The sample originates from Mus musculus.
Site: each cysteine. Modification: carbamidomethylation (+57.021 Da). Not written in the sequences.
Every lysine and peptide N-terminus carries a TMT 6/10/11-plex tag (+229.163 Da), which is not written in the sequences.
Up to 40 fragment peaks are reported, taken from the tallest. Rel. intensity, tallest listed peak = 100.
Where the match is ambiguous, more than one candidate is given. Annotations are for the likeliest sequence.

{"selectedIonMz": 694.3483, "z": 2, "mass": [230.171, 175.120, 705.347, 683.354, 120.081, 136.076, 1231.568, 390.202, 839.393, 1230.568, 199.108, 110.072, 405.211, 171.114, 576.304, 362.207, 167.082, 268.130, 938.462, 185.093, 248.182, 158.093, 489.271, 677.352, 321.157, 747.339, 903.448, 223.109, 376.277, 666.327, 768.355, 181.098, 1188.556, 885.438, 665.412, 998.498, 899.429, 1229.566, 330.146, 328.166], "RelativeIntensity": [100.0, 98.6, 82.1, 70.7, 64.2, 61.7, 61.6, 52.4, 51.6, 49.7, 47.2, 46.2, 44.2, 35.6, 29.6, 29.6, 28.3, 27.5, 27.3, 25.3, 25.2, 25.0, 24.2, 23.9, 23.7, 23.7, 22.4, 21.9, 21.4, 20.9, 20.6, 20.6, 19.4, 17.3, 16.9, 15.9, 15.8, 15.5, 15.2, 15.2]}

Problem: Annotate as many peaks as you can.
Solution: 120.081: imm(F), 136.076: imm(Y), 158.093: y1-NH3, 171.114: PT-CO internal, 175.120: y1, 181.098: PT-H2O internal, 199.108: PT internal, 230.171: cleaved tag, 321.157: y2-NH3, 362.207: a1, 390.202: b1, 489.271: b2, 576.304: b3, 666.327: y5-NH3, 677.352: a4, 683.354: y5, 705.347: b4, 885.438: b6-H2O, 899.429: y7, 903.448: b6, 998.498: y8

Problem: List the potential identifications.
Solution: CVSEPTFYR, 99%

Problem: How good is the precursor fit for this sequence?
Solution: Theoretical m/z 694.3475; mass error +1.1 ppm.

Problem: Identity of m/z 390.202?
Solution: m/z 390.202 is identified as b1, representing the first residue (C), charge 1+.